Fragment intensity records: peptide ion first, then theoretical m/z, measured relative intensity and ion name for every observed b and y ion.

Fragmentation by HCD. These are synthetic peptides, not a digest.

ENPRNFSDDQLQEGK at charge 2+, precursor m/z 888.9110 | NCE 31
147.113; 23 y1
204.134; 96 y2
244.093; 14 b2
333.177; 63 y3
461.235; 41 y4
480.712; 4 b8²⁺
497.247; 12 b4
574.320; 26 y5
602.255; 22 b10²⁺
611.290; 6 b5
658.797; 7 b11²⁺
702.378; 42 y6
722.826; 11 b12²⁺
758.358; 22 b6
767.368; 71 y13²⁺
817.405; 41 y7
824.390; 44 y14²⁺
845.390; 12 b7
960.417; 71 b8
1019.464; 7 y9
1075.444; 100 b9
1203.503; 54 b10
1280.575; 12 y11
1316.587; 73 b11
1444.645; 55 b12
1573.688; 33 b13
1630.709; 15 b14

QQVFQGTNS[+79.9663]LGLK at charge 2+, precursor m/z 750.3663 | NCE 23
147.113; 18 y1
257.124; 34 b2
317.218; 16 y3
356.193; 21 b3
430.302; 9 y4
503.261; 11 b4
572.774; 32 y10²⁺
597.301; 9 y5
622.308; 9 y11²⁺
631.320; 11 b5
711.344; 8 y6
869.413; 100 y8
997.471; 19 y9
1144.540; 40 y10
1243.608; 33 y11

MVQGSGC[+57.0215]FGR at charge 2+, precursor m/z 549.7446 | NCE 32
175.119; 5 y1
231.116; 25 b2
232.140; 15 y2
298.634; 2 y5²⁺
342.150; 4 y6²⁺
359.175; 8 b3
379.209; 20 y3
416.196; 1 b4
434.690; 8 y8²⁺
484.224; 3 y9²⁺
539.240; 8 y4
596.261; 20 y5
683.293; 19 y6
740.314; 100 y7
868.373; 85 y8
967.441; 8 y9

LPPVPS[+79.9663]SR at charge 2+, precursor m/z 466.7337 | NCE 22
175.119; 7 y1
211.144; 59 b2
308.197; 4 b3
361.665; 6 y6²⁺
407.265; 12 b4
410.192; 79 y7²⁺
526.202; 19 y4
722.323; 100 y6
819.376; 4 y7

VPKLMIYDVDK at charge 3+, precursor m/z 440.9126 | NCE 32
147.113; 37 y1
197.128; 5 b2
262.140; 78 y2
285.178; 2 b5²⁺
320.153; 6 y5²⁺
325.223; 5 b3
361.208; 54 y3
438.307; 14 b4
476.235; 75 y4
562.805; 26 y9²⁺
569.348; 33 b5
611.331; 30 y10²⁺
639.298; 100 y5
682.432; 13 b6
752.383; 38 y6
883.423; 52 y7
960.522; 5 b8
996.507; 79 y8
1124.602; 13 y9

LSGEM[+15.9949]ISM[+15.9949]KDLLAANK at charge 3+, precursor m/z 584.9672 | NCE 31
147.113; 19 y1
201.123; 44 b2
258.145; 2 b3
261.156; 33 y2
332.193; 19 y3
387.187; 12 b4
403.230; 25 y4
436.764; 2 y8²⁺
505.238; 1 b9²⁺
510.281; 2 y9²⁺
516.314; 14 y5
534.223; 6 b5
553.797; 10 y10²⁺
562.752; 9 b10²⁺
610.339; 6 y11²⁺
619.294; 4 b11²⁺
629.398; 9 y6
647.307; 1 b6
683.857; 20 y12²⁺
748.378; 8 y13²⁺
776.889; 70 y14²⁺
820.405; 100 y15²⁺
872.520; 6 y8
1019.555; 3 y9
1106.587; 11 y10
1124.496; 5 b10
1237.580; 3 b11

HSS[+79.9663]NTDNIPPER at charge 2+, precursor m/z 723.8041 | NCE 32
175.119; 19 y1
225.098; 35 b2
401.214; 11 y3
498.267; 100 y4
611.351; 7 y5
722.214; 9 b6
725.394; 23 y6
840.421; 11 y7
941.469; 12 y8
949.341; 24 b8
1055.512; 21 y9
1222.510; 7 y10

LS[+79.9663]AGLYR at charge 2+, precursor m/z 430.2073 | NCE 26
175.119; 17 y1
254.648; 5 y4²⁺
281.090; 25 b2
338.182; 29 y2
451.266; 13 y3
508.288; 100 y4
579.325; 88 y5
746.323; 52 y6

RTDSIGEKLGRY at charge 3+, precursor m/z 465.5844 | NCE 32
182.081; 4 y1
254.648; 1 y4²⁺
287.153; 1 b5²⁺
318.695; 13 y5²⁺
338.182; 2 y2
373.183; 30 b3
383.216; 2 y6²⁺
395.204; 47 y3
411.727; 13 y7²⁺
460.215; 79 b4
468.269; 2 y8²⁺
500.775; 8 b9²⁺
508.288; 100 y4
511.785; 6 y9²⁺
569.299; 1 y10²⁺
573.299; 20 b5
619.822; 3 y11²⁺
630.321; 43 b6
636.383; 35 y5
759.363; 48 b7
765.425; 11 y6
822.447; 38 y7
887.458; 5 b8

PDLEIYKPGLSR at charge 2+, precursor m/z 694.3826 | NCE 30
175.119; 14 y1
213.087; 49 b2
326.171; 32 b3
455.214; 74 b4
467.279; 3 y8²⁺
529.309; 93 y5
531.801; 8 y9²⁺
568.298; 28 b5
588.343; 47 y10²⁺
645.856; 21 y11²⁺
657.404; 38 y6
731.361; 16 b6
820.468; 100 y7
859.456; 3 b7
933.552; 56 y8
1062.594; 28 y9
1175.678; 14 y10
1290.705; 11 y11

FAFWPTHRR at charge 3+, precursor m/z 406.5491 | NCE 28
175.119; 7 y1
219.113; 12 b2
333.693; 31 y5²⁺
426.733; 27 y6²⁺
500.267; 100 y7²⁺
535.786; 77 y8²⁺
666.379; 9 y5

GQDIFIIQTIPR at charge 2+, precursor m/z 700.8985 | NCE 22
175.119; 3 y1
186.087; 24 b2
272.172; 74 y2
301.114; 55 b3
385.256; 22 y3
414.198; 37 b4
486.303; 23 y4
494.303; 3 y8²⁺
550.845; 2 y9²⁺
561.267; 21 b5
608.358; 2 y10²⁺
614.362; 45 y5
672.388; 1 y11²⁺
674.351; 26 b6
727.446; 65 y6
787.435; 15 b7
840.530; 52 y7
915.493; 7 b8
987.599; 100 y8
1016.541; 9 b9
1100.683; 12 y9
1129.625; 9 b10
1215.710; 25 y10